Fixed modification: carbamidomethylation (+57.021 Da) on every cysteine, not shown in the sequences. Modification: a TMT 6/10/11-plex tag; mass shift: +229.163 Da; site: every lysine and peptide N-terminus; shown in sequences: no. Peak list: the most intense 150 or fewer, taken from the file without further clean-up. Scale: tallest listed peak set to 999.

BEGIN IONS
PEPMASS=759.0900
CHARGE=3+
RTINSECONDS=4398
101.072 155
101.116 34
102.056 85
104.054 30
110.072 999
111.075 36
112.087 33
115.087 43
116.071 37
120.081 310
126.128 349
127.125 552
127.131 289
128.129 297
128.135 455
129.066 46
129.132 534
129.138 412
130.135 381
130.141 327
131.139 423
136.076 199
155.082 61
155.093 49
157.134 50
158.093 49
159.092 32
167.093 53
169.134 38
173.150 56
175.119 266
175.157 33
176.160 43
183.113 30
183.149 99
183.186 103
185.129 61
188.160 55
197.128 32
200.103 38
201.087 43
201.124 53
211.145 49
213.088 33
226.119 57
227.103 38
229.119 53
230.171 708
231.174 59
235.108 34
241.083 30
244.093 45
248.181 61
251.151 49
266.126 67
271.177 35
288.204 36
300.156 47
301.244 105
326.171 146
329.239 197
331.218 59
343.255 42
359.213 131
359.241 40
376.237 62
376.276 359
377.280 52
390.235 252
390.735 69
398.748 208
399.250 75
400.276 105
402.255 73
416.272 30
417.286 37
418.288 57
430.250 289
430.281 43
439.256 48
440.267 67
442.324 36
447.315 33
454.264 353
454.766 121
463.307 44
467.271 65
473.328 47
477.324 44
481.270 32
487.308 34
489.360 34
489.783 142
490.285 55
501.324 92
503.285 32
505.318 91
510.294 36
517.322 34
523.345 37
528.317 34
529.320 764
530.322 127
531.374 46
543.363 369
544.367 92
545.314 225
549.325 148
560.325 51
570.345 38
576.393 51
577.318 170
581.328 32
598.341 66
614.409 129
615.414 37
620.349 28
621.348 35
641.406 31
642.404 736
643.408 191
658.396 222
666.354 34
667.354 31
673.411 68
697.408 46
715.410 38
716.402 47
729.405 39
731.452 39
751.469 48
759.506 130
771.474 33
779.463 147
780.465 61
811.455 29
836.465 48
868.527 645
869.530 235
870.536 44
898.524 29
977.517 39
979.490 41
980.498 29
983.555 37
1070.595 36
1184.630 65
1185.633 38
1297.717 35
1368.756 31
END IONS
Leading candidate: VAEIHQALNSDPIDLAALR
Certainty: 0.90
Mods: only the fixed ones | Chemical formula: C97[13C]4H168N27[15N]O31 | Calculated mass: 2274.2535 Da | Explained intensity: 71% | From protein: TBC1 domain family member 20 (Tbc1d20, Q9D9I4) | Residues: 32-50 | Species: Mus musculus | Observed mass: 2274.248 Da | Order taken from the database: none
Fragment ions: y1 at 175.12; y2 at 288.20; y3 at 359.24; y4 at 430.28; y5 at 543.36; y6 at 658.40; y7 at 771.47; y8 at 868.53; y9 at 983.56; y10 at 1070.60; y11 at 1184.63; y12 at 1297.72; y13 at 1368.76; b1 at 329.24; b2 at 400.28; b3 at 529.32; b4 at 642.40; b5 at 779.46; b5(2+) at 390.24; b6(2+) at 454.26; b7(2+) at 489.78; y1-NH3 at 158.09; y2-NH3 at 271.18; b7-NH3(2+) at 481.27; a1 at 301.24; a3 at 501.32; a4 at 614.41; a5 at 751.47; int AL-CO at 157.13; int PI-CO at 183.15; int AL at 185.13; int QA at 200.10; int AE at 201.09; int ID-CO at 201.12; int PI at 211.15; int DP at 213.09; int ID at 229.12; int IH at 251.15; int HQ at 266.13; int DLA at 300.16; int DPI at 326.17; int PIDL at 439.26; int PIDLA at 510.29; int PIDLAA at 581.33; Q immonium at 101.07; E immonium at 102.06; H immonium at 110.07; R-NH3 immonium at 112.09; cleaved tag at 230.17; reporter ion at 126.13; reporter ion at 127.13; reporter ion at 127.13; reporter ion at 128.13; reporter ion at 128.14; reporter ion at 129.13; reporter ion at 129.14; reporter ion at 130.14; reporter ion at 130.14; reporter ion at 131.14; H immonium iso1 at 111.08; cleaved tag iso1 at 231.17; b5(2+) iso1 at 390.74; b6(2+) iso1 at 454.77; b7(2+) iso1 at 490.29; b3 iso1 at 530.32; y5 iso1 at 544.37; a4 iso1 at 615.41; b4 iso1 at 643.41; b5 iso1 at 780.47; y8 iso1 at 869.53; y8 iso2 at 870.54; y11 iso1 at 1185.63

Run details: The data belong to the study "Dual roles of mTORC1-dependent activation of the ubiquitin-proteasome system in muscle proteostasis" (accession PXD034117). Sample source (organism): Mus musculus. Experimental condition: material: skeletal muscle. The sample was digested using trypsin. The measurements were made on Q Exactive HF.